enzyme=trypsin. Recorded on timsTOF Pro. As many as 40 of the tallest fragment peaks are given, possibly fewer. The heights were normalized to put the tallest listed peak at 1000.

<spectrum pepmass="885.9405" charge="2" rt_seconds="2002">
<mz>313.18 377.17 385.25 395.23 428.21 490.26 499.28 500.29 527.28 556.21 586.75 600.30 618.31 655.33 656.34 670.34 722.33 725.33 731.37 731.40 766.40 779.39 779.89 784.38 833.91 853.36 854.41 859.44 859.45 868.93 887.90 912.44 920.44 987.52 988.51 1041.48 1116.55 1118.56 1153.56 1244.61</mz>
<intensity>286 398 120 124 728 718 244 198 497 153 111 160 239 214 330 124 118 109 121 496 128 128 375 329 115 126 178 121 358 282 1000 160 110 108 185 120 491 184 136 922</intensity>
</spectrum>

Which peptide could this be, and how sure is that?
NVVDVQEQQLQISDR 0.99

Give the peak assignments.
1244.61 y10, 428.21 b4, 490.26 y4, 527.28 b5, 731.40 y6, 1116.55 y9, 377.17 y3, 859.45 y7, 784.38 b7, 313.18 b3, 499.28 a5, 618.31 y5, 655.33 b6, 600.30 y5-H2O, 912.44 b8, 1153.56 b10, 779.39 y13++, 987.52 y8

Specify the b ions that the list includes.
b3, b4, b5, b6, b7, b8 and b10.

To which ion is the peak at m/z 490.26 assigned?
Peak m/z 490.26 -> y4: the last 4 residues (ISDR), charge 1+.